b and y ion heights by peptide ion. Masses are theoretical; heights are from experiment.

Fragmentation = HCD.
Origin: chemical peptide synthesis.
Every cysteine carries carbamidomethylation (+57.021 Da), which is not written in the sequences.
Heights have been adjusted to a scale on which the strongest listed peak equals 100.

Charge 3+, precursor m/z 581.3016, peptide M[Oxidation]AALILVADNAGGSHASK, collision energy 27
147.113 17 y1
219.080 75 b2
290.117 51 b3
357.680 20 y8 2+
403.201 23 b4
442.241 17 y4
472.215 21 y10 2+
507.734 35 y11 2+
516.285 44 b5
557.268 53 y12 2+
613.810 68 y13 2+
629.369 61 b6
643.316 100 y7
670.352 77 y14 2+
714.353 29 y8
726.894 28 y15 2+
728.438 36 b7
762.412 30 y16 2+
828.396 29 y9
914.502 22 b9
1014.460 63 y11
1113.528 17 y12

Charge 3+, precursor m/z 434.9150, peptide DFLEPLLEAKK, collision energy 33
147.113 50 y1
263.103 58 b2
275.208 25 y2
294.689 6 y5 2+
346.245 42 y3
351.231 3 y6 2+
376.187 17 b3
399.758 100 y7 2+
475.287 64 y4
505.229 19 b4
588.372 86 y5
602.282 17 b5
701.456 36 y6
715.366 8 b6
798.508 97 y7
927.551 6 y8

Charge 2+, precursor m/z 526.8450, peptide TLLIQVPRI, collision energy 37
132.102 3 y1
215.139 84 b2
288.203 2 y2
328.223 22 b3
363.237 1 y6 2+
385.256 27 y3
441.307 1 b4
484.324 27 y4
612.383 100 y5
725.467 95 y6
838.551 87 y7
951.635 2 y8

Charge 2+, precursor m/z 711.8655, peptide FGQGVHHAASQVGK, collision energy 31
147.113 25 y1
204.134 100 y2
205.097 7 b2
303.203 53 y3
333.156 14 b3
390.177 13 b4
399.217 3 y8 2+
431.261 4 y4
453.222 13 b9 2+
467.746 20 y9 2+
489.246 14 b5
496.738 13 b10 2+
517.281 4 y10 2+
518.293 30 y5
545.791 24 y11 2+
560.768 68 b11 2+
589.330 25 y6
609.821 14 y12 2+
610.302 32 b12 2+
626.305 44 b6
638.331 27 y13 2+
638.813 40 b13 2+
660.367 46 y7
763.363 30 b7
797.426 68 y8
834.401 26 b8
905.438 27 b9
934.485 72 y9
992.470 18 b10
1033.554 4 y10
1090.575 19 y11
1120.528 44 b11
1219.597 37 b12
1276.618 13 b13

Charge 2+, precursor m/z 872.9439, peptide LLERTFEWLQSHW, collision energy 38
205.097 10 y1
227.175 17 b2
342.156 100 y2
356.218 3 b3
429.188 29 y3
445.243 3 b7 2+
512.319 15 b4
538.282 7 b8 2+
557.247 6 y4
594.824 2 b9 2+
613.367 6 b5
670.331 6 y5
760.435 8 b6
856.410 3 y6
889.478 79 b7
1075.557 45 b8
1188.641 27 b9
1316.700 21 b10
1403.732 15 b11